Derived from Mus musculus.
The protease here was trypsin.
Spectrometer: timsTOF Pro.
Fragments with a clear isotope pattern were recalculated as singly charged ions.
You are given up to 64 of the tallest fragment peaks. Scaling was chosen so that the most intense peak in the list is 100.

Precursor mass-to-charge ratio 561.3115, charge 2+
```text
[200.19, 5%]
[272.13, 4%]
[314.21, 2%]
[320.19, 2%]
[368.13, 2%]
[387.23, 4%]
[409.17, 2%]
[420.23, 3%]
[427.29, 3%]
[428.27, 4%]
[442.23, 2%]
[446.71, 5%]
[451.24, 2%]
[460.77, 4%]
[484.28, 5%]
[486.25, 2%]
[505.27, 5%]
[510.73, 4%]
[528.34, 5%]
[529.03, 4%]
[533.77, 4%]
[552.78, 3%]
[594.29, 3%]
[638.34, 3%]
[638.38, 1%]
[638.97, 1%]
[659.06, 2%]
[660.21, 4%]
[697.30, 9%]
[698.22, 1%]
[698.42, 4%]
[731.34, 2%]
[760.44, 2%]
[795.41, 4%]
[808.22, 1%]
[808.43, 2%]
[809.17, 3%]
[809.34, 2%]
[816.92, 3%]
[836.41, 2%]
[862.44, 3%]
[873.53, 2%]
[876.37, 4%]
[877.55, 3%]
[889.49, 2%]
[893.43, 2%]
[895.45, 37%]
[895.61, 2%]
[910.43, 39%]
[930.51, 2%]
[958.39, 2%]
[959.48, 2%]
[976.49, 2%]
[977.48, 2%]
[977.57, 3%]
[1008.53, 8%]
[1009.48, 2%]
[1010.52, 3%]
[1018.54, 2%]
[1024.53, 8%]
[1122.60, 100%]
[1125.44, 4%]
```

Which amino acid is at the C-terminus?
Lysine (K)

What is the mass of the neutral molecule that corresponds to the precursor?
Neutral mass = 2 × (m/z − 1.00728) = 1120.608 Da.

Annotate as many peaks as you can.
594.29 is y5, 808.43 is y6 +K(hib), 895.45 is y7 +S, 1008.53 is y8 +I, 314.21 is b3 +IIS, 528.34 is b4 +K(hib), 638.38 is b5-H2O, 320.19 is b5-NH3++

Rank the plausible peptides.
IISK(hib)QDGFK
Estimated probability: 0.85

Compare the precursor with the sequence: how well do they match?
A theoretical m/z of 561.3137 puts the error at -3.9 ppm.

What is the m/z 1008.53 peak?
m/z 1008.53 represents y8, namely the last 8 residues (ISKQDGFK), charge 1+.